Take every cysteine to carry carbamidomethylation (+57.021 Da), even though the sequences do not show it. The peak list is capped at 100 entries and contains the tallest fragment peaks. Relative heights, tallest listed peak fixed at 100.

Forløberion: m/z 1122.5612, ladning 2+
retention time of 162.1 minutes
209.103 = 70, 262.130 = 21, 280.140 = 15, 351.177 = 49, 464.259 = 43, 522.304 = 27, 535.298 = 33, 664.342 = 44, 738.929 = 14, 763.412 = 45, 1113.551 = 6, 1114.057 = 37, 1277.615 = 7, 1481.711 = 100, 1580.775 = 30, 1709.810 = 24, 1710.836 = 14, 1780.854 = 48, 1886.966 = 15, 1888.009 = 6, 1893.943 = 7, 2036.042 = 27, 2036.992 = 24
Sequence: HAAALAEVGFNANNGIGDLYAR (0.90)
Molecular formula: C98H150N30O31 | Theoretical neutral mass: 2243.1083 Da | Precursor mass error: -0.2 ppm | Share of listed intensity explained: 90% | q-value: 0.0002 | Protein: Isocitrate dehydrogenase [NADP] (idh, Q88FS1) | Neutral mass: 2243.108 Da
Interpreted peaks: 1481.711 [y14] | 209.103 [b2] | 351.177 [b4] | 1780.854 [y17] | 763.412 [b8] | 664.342 [b7] | 464.259 [b5] | 1114.057 [precursor-NH3(2+)] | 535.298 [b6] | 1580.775 [y15] | 2036.042 [y20] | 522.304 [y4] | 1709.810 [y16] | 262.130 [b3-H2O] | 280.140 [b3] | 1893.943 [y18] | 1277.615 [y12] | 1113.551 [precursor-H2O(2+)]

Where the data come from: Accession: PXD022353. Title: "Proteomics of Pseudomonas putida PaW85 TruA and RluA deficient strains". Derived from Pseudomonas putida KT2440. Recorded for this sample: strain: PaW85 (KT2440 isogenic); material: whole cells; genotype: rluA deletion; medium: M9 glucose + casamino acids; time: mid-log phase. Enzyme used for proteolysis: trypsin. Instrument used: LTQ Orbitrap XL.